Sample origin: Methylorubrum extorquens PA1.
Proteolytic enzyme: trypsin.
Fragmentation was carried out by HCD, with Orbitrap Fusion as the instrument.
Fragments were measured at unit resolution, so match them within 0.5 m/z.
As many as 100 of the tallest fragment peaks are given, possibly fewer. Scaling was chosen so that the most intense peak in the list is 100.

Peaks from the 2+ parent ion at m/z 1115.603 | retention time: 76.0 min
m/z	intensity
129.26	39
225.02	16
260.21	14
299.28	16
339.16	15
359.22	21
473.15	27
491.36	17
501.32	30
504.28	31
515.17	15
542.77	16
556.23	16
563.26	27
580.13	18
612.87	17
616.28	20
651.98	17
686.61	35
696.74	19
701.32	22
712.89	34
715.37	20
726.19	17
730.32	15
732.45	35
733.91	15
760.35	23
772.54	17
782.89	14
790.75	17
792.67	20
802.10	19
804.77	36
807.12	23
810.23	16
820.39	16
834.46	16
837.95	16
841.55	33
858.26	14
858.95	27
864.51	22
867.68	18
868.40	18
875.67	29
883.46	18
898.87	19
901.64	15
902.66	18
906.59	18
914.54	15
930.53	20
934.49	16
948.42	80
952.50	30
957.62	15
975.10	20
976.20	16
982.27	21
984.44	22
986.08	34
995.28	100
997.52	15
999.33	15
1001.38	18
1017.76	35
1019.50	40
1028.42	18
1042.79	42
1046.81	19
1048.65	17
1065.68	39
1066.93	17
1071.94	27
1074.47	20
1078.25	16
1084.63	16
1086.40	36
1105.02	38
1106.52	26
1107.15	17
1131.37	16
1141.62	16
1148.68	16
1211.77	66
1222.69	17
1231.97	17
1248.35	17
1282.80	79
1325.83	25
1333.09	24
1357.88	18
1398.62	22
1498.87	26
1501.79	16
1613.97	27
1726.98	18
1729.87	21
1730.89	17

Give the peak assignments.
- y2 +LK, 260.21
- y4 +QL, 501.32
- y5 +D, 616.28
- y10, 1211.77
- y11 +A, 1282.80
- y13 +TD, 1498.87
- y14 +D, 1613.97
- y15 +L, 1726.98
- y17(2+) +FD, 995.28
- b4, 504.28
- b6 +LD, 732.45
- b8 +TD, 948.42
- b9 +A, 1019.50
- b13, 1501.79
- b15 +LD, 1729.87
- b18(2+) +QLL, 1042.79
- b6-NH3, 715.37
- b8-H2O, 930.53
- b17(2+) or y17-H2O(2+), 986.08
- precursor-H2O(2+), 1106.52
- b15 13C, 1730.89

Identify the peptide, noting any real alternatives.
LKFDLDTDAPQEKLDQLLK 98%